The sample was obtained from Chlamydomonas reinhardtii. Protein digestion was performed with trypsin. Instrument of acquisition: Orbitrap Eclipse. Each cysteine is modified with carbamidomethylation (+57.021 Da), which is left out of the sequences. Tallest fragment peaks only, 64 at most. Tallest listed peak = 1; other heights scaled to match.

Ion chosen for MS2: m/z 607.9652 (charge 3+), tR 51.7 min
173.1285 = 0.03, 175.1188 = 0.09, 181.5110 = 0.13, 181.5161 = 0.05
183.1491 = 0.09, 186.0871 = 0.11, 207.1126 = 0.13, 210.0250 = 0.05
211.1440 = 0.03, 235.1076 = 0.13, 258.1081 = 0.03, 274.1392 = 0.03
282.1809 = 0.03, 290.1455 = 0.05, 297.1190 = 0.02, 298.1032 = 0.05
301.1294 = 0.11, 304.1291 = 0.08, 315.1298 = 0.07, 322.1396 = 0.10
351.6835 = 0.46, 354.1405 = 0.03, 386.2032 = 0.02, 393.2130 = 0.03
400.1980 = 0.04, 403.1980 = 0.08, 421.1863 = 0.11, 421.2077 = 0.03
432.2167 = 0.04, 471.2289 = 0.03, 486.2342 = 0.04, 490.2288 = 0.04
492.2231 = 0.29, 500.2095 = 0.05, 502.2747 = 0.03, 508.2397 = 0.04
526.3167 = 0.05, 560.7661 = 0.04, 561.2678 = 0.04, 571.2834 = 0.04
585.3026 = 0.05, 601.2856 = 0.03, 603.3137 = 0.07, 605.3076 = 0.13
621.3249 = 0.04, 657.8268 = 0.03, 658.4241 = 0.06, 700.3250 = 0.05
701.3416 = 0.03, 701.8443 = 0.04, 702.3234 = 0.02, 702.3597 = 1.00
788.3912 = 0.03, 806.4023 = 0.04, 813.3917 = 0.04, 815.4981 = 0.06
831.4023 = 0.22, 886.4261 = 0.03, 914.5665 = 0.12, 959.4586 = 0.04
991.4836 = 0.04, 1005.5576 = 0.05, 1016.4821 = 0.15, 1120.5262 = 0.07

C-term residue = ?
Arginine, i.e. R.

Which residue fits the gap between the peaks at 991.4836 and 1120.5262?
Spacing 129.0426 -> glutamate (E), residue mass 129.0426.

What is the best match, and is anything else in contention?
YASVSLGQGQEPIAMDR, 0.99

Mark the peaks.
* 175.1188 = y1
* 183.1491 = int. PI-CO
* 186.0871 = int. GQ
* 207.1126 = a2
* 211.1440 = int. PI
* 235.1076 = b2
* 258.1081 = int. QE
* 274.1392 = int. SVS
* 282.1809 = int. PIA
* 290.1455 = y2
* 297.1190 = int. GQE-H2O
* 304.1291 = b3-H2O
* 315.1298 = int. GQE
* 322.1396 = b3
* 351.6835 = y6++
* 386.2032 = int. SLGQ
* 393.2130 = a4
* 403.1980 = b4-H2O
* 421.1863 = y3
* 421.2077 = b4
* 471.2289 = y8-H2O++
* 490.2288 = b5-H2O
* 492.2231 = y4
* 508.2397 = b5
* 601.2856 = y11++
* 603.3137 = b6-H2O
* 605.3076 = y5
* 621.3249 = b6
* 657.8268 = y12++
* 701.3416 = y13++
* 701.8443 = y13++ iso1
* 702.3597 = y6
* 788.3912 = b8-H2O
* 806.4023 = b8
* 813.3917 = y7-H2O
* 831.4023 = y7
* 959.4586 = y8
* 991.4836 = b10
* 1016.4821 = y9
* 1120.5262 = b11

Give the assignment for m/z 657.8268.
The ion y12++ gives the peak at m/z 657.8268; it corresponds to the last 12 residues (LGQGQEPIAMDR), charge 2+.

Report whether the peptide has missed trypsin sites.
None were missed.